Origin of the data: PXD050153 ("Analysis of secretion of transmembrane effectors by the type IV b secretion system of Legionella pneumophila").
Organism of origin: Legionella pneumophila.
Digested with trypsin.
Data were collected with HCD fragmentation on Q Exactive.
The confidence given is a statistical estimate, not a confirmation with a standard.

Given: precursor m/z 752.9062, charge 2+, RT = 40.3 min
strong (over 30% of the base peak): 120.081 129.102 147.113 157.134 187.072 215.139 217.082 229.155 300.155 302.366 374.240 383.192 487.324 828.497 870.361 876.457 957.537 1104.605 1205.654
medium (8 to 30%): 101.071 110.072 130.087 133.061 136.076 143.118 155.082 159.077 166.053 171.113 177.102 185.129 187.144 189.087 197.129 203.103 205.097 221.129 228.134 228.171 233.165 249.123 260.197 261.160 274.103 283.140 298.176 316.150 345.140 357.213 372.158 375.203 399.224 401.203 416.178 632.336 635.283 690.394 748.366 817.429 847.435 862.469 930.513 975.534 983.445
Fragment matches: {"y1 +K": 147.113, "y2 +I": 260.197, "y3 +N": 374.240, "y4 +I": 487.324, "y7 +NNI": 828.497, "y8 +E": 957.537, "y9 +F": 1104.605, "y10 +T": 1205.654, "b2 +GE": 187.072, "b3 +L": 300.155, "b4 +T": 401.203, "y1-H2O": 129.102, "y1-NH3": 130.087, "y3-NH3": 357.213, "b4-H2O": 383.192, "a2": 159.077, "internal-LT-CO": 187.144, "internal-LT-H2O": 197.129, "internal-LT": 215.139, "internal-TF-CO": 221.129, "internal-NI": 228.134, "internal-TF": 249.123, "immonium F": 120.081}
Peptide: GELTFENNIINIK
Conf.: very strong
Lower-ranked matches: none found
PTMs: none
Elemental formula: C67H109N17O22
Error: +3.0 ppm
Matched intensity: 50%
Order not shown by the fragments: G1-E2, N7-I9